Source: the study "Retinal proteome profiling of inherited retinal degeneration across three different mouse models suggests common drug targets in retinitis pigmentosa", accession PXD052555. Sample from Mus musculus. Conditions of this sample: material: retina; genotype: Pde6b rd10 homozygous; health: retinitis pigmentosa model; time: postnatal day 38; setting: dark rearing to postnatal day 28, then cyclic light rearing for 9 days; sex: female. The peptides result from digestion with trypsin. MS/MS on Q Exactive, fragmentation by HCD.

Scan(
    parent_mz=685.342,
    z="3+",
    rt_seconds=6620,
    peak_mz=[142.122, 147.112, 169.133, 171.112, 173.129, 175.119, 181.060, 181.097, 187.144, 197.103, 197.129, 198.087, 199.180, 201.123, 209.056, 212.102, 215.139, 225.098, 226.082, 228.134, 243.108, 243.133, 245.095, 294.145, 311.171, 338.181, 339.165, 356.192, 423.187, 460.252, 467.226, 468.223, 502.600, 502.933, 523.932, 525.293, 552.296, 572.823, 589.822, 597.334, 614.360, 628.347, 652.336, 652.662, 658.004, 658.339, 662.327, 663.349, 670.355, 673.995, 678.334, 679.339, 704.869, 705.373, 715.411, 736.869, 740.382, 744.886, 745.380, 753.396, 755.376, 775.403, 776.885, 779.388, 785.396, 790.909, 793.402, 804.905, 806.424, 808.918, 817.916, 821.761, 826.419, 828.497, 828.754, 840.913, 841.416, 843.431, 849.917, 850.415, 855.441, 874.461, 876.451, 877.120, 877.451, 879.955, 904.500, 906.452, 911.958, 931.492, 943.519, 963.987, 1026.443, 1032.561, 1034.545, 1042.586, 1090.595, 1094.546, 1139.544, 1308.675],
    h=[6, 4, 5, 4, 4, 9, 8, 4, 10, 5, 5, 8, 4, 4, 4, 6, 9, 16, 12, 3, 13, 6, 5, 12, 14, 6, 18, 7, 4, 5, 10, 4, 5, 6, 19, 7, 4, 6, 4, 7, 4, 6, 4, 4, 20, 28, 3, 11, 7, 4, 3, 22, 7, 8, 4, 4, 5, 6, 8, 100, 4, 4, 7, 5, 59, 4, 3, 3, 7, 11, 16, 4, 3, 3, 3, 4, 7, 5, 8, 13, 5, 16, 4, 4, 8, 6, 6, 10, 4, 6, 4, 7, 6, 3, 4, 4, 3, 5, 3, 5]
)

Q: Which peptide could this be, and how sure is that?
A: QNLEPM[Oxidation]FEQYISNLRR
Confidence: 0.99
Alternative assignments: n/a

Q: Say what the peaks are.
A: 175.119 y1 | 225.098 b2-18 | 226.082 b2-17 | 243.108 b2 | 338.181 b3-18 | 339.165 b3-17 | 356.192 b3 | 467.226 b4-18 | 525.293 y8^2+ | 589.822 y9^2+ | 628.347 y5-17 | 663.349 y10^2+ | 679.339 p-18^3+ | 704.869 y11-64^2+ | 705.373 y11-64^2+ iso1 | 736.869 y11^2+ | 753.396 y12-64^2+ | 776.885 y12-17^2+ | 785.396 y12^2+ | 817.916 y13-64^2+ | 840.913 y13-18^2+ | 841.416 y13-18^2+ iso1 | 849.917 y13^2+ | 850.415 y13^2+ iso1 | 874.461 y14-64^2+ | 904.500 y7-17 | 906.452 y14^2+ | 1032.561 y8-17 | 1308.675 y10-17

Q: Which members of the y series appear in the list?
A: y1, y8, y9, y10, y11, y12, y13 and y14.

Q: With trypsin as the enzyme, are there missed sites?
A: 1, C-terminal to R15.

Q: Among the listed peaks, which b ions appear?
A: b2 and b3.